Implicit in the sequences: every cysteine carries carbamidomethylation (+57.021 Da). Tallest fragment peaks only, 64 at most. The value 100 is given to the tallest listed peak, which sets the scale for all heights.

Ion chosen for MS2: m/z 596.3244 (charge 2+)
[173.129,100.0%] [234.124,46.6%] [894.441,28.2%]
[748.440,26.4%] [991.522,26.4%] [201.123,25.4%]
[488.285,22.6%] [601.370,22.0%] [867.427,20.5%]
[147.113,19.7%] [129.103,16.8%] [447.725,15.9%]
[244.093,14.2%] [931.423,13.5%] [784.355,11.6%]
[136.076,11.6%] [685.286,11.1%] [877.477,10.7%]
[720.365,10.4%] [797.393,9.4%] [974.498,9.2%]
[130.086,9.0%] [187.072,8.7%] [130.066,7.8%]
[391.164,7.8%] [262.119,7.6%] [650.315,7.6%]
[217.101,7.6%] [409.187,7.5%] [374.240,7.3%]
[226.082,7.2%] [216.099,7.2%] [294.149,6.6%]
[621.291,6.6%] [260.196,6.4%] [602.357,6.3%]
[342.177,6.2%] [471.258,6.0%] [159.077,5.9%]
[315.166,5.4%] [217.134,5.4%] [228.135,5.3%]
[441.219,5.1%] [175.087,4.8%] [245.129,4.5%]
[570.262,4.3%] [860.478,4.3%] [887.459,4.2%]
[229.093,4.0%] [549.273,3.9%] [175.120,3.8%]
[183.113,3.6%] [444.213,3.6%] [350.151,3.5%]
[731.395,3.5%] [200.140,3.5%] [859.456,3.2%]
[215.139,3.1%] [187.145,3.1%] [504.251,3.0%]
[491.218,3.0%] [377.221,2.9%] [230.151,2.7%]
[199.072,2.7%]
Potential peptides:
- SLNEFINNLK (almost certain)
PTMs: none
Elemental formula: C53H86N14O17
Theoretical neutral mass: 1190.6295 Da
Precursor mass error: +3.9 ppm
Explained intensity: 54%
Bond coverage: 8 of 9
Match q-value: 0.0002
Order not shown by the fragments: S1-L2
Fragment annotation: 147.113: y1, 260.196: y2, 374.240: y3, 488.285: y4, 601.370: y5, 748.440: y6, 877.477: y7, 991.522: y8, 201.123: b2, 315.166: b3, 444.213: b4, 129.103: y1-H2O, 130.086: y1-NH3, 471.258: y4-NH3, 859.456: y7-H2O, 974.498: y8-NH3, 183.113: b2-H2O, 173.129: a2, 200.140: int(LN-CO), 216.099: int(NE-CO), 226.082: int(NE-H2O), 228.135: int(LN), 229.093: int(NN), 244.093: int(NE), 342.177: int(INN), 391.164: int(NEF)
Likely also present: NFFVDEFM(+15.99)K (2+, m/z 596.77): 262.119: b2, 294.149: y2, 409.187: b3, 441.219: y3, 570.262: y4, 685.286: y5, 784.355: y6, 931.423: y7

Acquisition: Sample details: organism: Plasmodium falciparum; strain: NF54; extract: streptavidin pull-down of biotinylated proteins; method: nanoLC-MS/MS Orbitrap Exploris 480 DDA positive mode. The enzyme used for digestion was trypsin. The fragments were produced by HCD.